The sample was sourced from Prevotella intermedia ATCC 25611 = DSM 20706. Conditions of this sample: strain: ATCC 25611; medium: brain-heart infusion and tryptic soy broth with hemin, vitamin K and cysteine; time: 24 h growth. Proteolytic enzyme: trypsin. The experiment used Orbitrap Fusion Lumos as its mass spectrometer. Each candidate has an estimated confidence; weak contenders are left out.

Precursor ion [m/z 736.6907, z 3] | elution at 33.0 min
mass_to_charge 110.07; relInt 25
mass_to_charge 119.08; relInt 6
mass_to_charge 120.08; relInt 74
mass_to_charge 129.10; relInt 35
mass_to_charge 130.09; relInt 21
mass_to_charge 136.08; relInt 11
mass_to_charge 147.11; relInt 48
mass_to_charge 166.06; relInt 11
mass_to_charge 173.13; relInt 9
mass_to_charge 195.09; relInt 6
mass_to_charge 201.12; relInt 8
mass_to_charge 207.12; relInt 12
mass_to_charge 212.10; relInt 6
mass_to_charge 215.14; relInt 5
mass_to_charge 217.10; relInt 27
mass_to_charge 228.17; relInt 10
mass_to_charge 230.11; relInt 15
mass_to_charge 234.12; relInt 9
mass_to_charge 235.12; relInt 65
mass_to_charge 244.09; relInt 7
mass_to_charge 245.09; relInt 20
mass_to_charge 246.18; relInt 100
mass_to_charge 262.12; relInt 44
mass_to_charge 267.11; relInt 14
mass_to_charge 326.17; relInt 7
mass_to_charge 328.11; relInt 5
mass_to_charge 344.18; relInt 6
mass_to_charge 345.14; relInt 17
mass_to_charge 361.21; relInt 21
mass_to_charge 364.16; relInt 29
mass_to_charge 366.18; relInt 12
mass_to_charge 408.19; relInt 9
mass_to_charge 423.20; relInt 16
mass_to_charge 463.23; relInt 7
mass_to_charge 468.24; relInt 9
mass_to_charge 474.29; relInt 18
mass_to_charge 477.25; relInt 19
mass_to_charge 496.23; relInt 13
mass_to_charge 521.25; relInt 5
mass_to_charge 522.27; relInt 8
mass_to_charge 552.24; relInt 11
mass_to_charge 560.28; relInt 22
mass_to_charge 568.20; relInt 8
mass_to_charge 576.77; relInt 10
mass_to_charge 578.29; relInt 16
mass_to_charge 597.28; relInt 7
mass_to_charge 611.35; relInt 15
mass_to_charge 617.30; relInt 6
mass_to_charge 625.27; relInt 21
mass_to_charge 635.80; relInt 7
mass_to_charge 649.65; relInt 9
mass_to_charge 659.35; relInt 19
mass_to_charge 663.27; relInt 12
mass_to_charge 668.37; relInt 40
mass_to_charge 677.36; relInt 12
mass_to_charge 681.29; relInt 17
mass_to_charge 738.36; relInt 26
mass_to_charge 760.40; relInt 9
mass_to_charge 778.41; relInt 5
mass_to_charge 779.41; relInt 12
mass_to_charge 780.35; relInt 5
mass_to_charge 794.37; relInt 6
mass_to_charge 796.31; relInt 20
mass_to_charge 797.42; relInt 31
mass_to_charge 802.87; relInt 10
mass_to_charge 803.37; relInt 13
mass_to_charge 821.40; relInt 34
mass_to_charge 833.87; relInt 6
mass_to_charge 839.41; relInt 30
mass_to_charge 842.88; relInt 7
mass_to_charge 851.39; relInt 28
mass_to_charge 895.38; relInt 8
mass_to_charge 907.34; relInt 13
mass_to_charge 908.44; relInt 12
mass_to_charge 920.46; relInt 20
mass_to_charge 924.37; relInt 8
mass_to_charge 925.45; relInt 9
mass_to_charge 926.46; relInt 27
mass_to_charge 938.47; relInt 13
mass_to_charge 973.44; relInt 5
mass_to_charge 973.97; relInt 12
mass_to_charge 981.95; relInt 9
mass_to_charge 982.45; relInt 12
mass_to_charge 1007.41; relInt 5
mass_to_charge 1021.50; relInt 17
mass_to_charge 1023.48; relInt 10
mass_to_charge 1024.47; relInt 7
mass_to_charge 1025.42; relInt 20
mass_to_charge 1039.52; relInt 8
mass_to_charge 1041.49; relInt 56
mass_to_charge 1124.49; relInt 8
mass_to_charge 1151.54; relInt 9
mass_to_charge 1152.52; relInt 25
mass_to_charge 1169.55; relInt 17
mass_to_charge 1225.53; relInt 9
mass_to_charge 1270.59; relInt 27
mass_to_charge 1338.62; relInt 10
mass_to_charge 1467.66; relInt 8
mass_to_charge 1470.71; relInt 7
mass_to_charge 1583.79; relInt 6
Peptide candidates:
1. FNPHELTVTQDEEGHLDVK (99%)
Modifications: none
Intensity explained: 77%
Backbone bonds with an ion: 17 of 18
Ion assignments: immonium H at 110.07, immonium F at 120.08, y1-H2O at 129.10, y1-NH3 at 130.09, y1 at 147.11, TV-CO internal at 173.13, GH internal at 195.09, TV internal at 201.12, PH-CO internal at 207.12, NP internal at 212.10, LT internal at 215.14, y2-H2O at 228.17, TQ internal at 230.11, a2 at 234.12, PH internal at 235.12, QD internal at 244.09, b2-NH3 at 245.09, y2 at 246.18, b2 at 262.12, HE internal at 267.11, y3-NH3 at 344.18, TQD internal at 345.14, y3 at 361.21, PHE internal at 364.16, HLD internal at 366.18, GHLD internal at 423.20, a4 at 468.24, y4 at 474.29, PHEL internal at 477.25, b4 at 496.23, y9^2 at 521.25, y10-NH3^2 at 576.77, PHELT internal at 578.29, a5 at 597.28, y5 at 611.35, y16^3 at 617.30, b5 at 625.27, y11^2 at 635.80, y17^3 at 649.65, y6 at 668.37, PHELTV internal at 677.36, b6 at 738.36, y7-H2O at 779.41, y7 at 797.42, b7-H2O at 821.40, b7 at 839.41, y8-H2O at 908.44, b8-H2O at 920.46, y16^2 at 925.45, y8 at 926.46, b8 at 938.47, b17-NH3^2 at 973.44, y17^2 at 973.97, b17^2 at 981.95, b17^2+i at 982.45, b9-H2O at 1021.50, y9-H2O at 1023.48, y9-NH3 at 1024.47, b9 at 1039.52, y9 at 1041.49, y10-H2O at 1151.54, y10-NH3 at 1152.52, y10 at 1169.55, y11 at 1270.59, y13 at 1470.71, y14 at 1583.79